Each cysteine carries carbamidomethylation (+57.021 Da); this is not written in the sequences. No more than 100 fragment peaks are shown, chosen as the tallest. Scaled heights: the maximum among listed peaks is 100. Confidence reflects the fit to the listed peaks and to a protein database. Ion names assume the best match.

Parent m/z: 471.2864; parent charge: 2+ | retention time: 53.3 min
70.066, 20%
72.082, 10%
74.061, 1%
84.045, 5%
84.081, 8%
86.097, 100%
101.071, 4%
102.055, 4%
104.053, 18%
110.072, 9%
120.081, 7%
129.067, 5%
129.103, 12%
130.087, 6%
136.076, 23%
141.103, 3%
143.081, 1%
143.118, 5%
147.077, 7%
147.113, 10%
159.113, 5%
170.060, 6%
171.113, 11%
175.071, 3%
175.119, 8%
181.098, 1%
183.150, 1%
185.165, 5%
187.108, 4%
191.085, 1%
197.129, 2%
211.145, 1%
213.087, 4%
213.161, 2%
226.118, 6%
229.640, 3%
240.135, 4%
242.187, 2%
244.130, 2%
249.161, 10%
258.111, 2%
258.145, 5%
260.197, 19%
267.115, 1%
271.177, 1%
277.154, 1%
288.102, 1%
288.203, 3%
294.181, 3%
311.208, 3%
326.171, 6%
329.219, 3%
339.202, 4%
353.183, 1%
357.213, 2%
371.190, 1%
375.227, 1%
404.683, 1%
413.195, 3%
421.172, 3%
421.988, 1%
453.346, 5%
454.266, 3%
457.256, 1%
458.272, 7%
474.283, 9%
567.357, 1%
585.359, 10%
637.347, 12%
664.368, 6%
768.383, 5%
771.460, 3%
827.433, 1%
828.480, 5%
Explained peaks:
y1+: 147.113
y2+: 260.197
y3+: 375.227
y5+: 585.359
y7+: 771.460
y8+: 828.480
b2+: 171.113
b3+: 258.145
b4+: 357.213
b6+: 567.357
y1-H2O+: 129.103
y1-NH3+: 130.087
y2-H2O+: 242.187
y4-H2O+: 454.266
b3-H2O+: 240.135
b4-H2O+: 339.202
b7-H2O+: 664.368
a2+: 143.118
a4+: 329.219
internal SV-CO: 159.113
internal IP-CO: 183.150
internal VI-CO: 185.165
internal SV: 187.108
internal IP: 211.145
internal PD: 213.087
internal VI: 213.161
internal GSV-H2O: 226.118
internal GSV: 244.130
internal IPD: 326.171
imm P: 70.066
imm V: 72.082
imm K-NH3: 84.081
imm L/I: 86.097
First choice: LGSVIPDLK, firm, 99%
Elemental formula: C43H76N10O13
Mass error: -1.2 ppm
Backbone bonds with an ion: 7 of 8
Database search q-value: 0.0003
Organism: Drosophila melanogaster
Measured neutral mass: 940.558 Da

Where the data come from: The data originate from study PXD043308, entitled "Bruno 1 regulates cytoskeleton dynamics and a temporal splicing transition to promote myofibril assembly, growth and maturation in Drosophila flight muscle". Sample species: Drosophila melanogaster. Sample details: material: flight muscle. Proteolytic enzyme: trypsin. Acquired on Q Exactive HF with HCD.